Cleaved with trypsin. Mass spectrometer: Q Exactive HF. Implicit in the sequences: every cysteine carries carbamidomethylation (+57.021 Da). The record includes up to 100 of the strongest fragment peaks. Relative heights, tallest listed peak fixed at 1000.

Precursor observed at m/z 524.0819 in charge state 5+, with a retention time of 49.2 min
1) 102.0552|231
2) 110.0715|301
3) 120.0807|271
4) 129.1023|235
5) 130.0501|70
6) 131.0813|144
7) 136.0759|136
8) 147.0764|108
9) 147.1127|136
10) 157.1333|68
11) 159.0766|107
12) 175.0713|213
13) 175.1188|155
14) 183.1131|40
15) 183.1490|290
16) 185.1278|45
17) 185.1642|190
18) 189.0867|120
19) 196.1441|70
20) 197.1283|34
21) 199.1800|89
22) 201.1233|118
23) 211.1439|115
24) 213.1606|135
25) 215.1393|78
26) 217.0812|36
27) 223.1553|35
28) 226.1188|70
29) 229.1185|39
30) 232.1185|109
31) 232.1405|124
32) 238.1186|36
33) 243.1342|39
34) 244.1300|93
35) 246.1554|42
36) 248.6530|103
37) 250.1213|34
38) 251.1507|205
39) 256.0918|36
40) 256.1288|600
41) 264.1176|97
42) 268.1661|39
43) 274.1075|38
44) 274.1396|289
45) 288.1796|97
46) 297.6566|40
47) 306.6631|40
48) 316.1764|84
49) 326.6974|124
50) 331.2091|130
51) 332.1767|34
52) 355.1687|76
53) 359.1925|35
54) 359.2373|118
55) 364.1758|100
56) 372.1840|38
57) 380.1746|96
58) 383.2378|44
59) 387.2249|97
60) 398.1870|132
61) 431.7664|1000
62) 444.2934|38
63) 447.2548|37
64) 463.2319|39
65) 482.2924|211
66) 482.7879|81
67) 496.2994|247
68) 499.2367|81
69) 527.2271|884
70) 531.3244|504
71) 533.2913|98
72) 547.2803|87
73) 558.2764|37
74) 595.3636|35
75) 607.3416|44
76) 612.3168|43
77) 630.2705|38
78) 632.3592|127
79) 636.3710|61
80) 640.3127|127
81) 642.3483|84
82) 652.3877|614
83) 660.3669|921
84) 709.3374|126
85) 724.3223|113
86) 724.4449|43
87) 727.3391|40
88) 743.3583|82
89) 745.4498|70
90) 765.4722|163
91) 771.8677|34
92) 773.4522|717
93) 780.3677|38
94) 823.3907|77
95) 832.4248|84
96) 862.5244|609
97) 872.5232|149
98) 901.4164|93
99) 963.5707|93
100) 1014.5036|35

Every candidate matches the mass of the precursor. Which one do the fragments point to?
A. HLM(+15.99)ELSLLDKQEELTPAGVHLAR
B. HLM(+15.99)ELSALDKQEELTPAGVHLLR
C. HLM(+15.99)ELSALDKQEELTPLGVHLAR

Option C, HLM(+15.99)ELSALDKQEELTPLGVHLAR.

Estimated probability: 99%
Annotation: 431.77 is y8++, 527.23 is b4+, 652.39 is y6+, 862.52 is y8+, 110.07 is immonium H, 496.30 is y4+, 102.06 is immonium E, 482.29 is y9++, 251.15 is b2+, 765.47 is y7+, 175.12 is y1+, 398.19 is b3+, 640.31 is b5+, 709.34 is b6-H2O+, 326.70 is y6++, 359.24 is y3+, 248.65 is y4++, 364.18 is b6++, 288.18 is y8+++, 264.12 is b4++, 380.17 is b3-H2O+, 963.57 is y9+, 355.17 is b6-H2O++, 383.24 is y7++, 612.32 is a5+, 246.16 is y2+, 727.34 is b6+, 268.17 is internal-PLG, 463.23 is b4-CH4SO+, 780.37 is b7-H2O+, 595.36 is y5+, 223.16 is a2+
Probable second peptide in the scan: SSVLESLVGR (2+, m/z 523.80): 175.07 is b2+, 232.14 is y2+, 274.14 is b3+, 331.21 is y3+, 387.22 is b4+, 444.29 is y4+, 531.32 is y5+, 660.37 is y6+, 773.45 is y7+, 872.52 is y8+